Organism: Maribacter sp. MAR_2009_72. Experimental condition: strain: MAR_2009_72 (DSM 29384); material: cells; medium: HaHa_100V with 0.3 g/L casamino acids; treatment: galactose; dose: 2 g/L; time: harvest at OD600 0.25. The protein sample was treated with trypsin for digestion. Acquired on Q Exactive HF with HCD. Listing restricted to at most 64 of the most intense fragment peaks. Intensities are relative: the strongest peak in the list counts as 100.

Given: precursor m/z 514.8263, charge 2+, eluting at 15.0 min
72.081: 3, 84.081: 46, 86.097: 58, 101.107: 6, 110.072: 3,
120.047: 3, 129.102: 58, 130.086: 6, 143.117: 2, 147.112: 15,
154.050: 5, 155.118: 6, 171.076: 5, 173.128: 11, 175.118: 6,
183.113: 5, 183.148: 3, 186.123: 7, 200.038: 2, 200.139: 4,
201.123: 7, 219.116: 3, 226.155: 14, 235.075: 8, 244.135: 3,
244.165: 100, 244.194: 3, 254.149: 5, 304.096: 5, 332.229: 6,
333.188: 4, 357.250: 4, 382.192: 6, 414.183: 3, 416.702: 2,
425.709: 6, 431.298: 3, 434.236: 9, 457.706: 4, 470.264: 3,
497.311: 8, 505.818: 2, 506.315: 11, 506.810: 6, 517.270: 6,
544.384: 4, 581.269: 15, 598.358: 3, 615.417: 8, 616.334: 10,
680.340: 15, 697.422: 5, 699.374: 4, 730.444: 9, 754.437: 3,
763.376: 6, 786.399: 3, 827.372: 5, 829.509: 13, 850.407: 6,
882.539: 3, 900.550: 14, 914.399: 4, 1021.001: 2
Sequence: KAVDALVGKK
Certainty: firm, 99%
Formula: C46H85N13O13; Error: -0.9 ppm; Explained intensity: 46%; Cleavages seen: 9 of 9; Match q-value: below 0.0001
Labelled peaks:
72.081: 3 "imm(V)", 84.081: 46 "imm(K-NH3)", 86.097: 58 "imm(L/I)", 101.107: 6 "a1", 110.072: 3 "unknown",
120.047: 3 "unknown", 129.102: 58 "y1-H2O", 130.086: 6 "y1-NH3", 143.117: 2 "unknown", 147.112: 15 "y1",
154.050: 5 "unknown", 155.118: 6 "unknown", 171.076: 5 "unknown", 173.128: 11 "unknown", 175.118: 6 "unknown",
183.113: 5 "b2-NH3", 183.148: 3 "unknown", 186.123: 7 "unknown", 200.038: 2 "unknown", 200.139: 4 "b2",
201.123: 7 "unknown", 219.116: 3 "unknown", 226.155: 14 "unknown", 235.075: 8 "unknown", 244.135: 3 "unknown",
244.165: 100 "unknown", 244.194: 3 "unknown", 254.149: 5 "unknown", 304.096: 5 "unknown", 332.229: 6 "y3",
333.188: 4 "unknown", 357.250: 4 "unknown", 382.192: 6 "unknown", 414.183: 3 "unknown", 416.702: 2 "unknown",
425.709: 6 "unknown", 431.298: 3 "y4", 434.236: 9 "unknown", 457.706: 4 "unknown", 470.264: 3 "unknown",
497.311: 8 "unknown", 505.818: 2 "precursor-H2O++", 506.315: 11 "precursor-NH3++", 506.810: 6 "unknown", 517.270: 6 "unknown",
544.384: 4 "y5", 581.269: 15 "unknown", 598.358: 3 "b6", 615.417: 8 "y6", 616.334: 10 "unknown",
680.340: 15 "unknown", 697.422: 5 "b7", 699.374: 4 "unknown", 730.444: 9 "y7", 754.437: 3 "b8",
763.376: 6 "unknown", 786.399: 3 "unknown", 827.372: 5 "unknown", 829.509: 13 "y8", 850.407: 6 "unknown",
882.539: 3 "b9", 900.550: 14 "y9", 914.399: 4 "unknown", 1021.001: 2 "unknown"